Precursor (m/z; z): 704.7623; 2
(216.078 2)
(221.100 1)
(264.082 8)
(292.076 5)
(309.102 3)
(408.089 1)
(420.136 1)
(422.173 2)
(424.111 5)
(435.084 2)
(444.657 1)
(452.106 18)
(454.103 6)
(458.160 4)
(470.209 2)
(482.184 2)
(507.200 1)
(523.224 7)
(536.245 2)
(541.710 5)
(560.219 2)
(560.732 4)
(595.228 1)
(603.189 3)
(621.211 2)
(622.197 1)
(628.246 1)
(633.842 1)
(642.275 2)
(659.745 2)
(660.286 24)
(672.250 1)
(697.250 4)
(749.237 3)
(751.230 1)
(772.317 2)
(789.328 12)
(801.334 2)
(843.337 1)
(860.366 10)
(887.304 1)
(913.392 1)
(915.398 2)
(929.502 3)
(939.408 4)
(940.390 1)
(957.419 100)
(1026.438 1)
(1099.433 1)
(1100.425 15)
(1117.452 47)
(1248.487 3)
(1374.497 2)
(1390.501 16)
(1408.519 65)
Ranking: {"C[+57.0215]MC[+57.0215]PAEHTSC[+57.0215]R": "very strong"}
Modified residues: carbamidomethylation on C1, carbamidomethylation on C3 and carbamidomethylation on C10
Chemical formula: C52H85N19O19S4
Bond coverage: 7 of 10
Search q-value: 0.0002
Organism: Mus musculus
Measured neutral mass: 1407.510 Da
Order not fixed by the main ion series: T8-R11
Marked peaks: 264.082 = a2 | 292.076 = b2 | 422.173 = y7-NH3++ | 424.111 = a3 | 452.106 = b3 | 470.209 = y8-H2O++ | 523.224 = y4 | 536.245 = PAEHT internal | 642.275 = y5-H2O | 660.286 = y5 | 749.237 = b6 | 789.328 = y6 | 843.337 = y7-NH3 | 860.366 = y7 | 939.408 = y8-H2O | 940.390 = y8-NH3 | 957.419 = y8 | 1099.433 = y9-H2O | 1100.425 = y9-NH3 | 1117.452 = y9 | 1248.487 = y10 | 1408.519 = precursor

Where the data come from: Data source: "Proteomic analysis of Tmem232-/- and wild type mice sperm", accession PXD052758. The origin of the sample is Mus musculus. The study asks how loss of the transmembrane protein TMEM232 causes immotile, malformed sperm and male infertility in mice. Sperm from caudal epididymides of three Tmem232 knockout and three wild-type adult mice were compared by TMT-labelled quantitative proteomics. Sample conditions: material: sperm from caudal epididymis; time: 8 weeks old; multiplexed genotypes: Tmem232 knockout and wild type. The proteins were cleaved with trypsin. Instrument used: timsTOF Pro. Peaks come from MaxQuant's processed lists, in which most multiply charged fragments are given as 1+.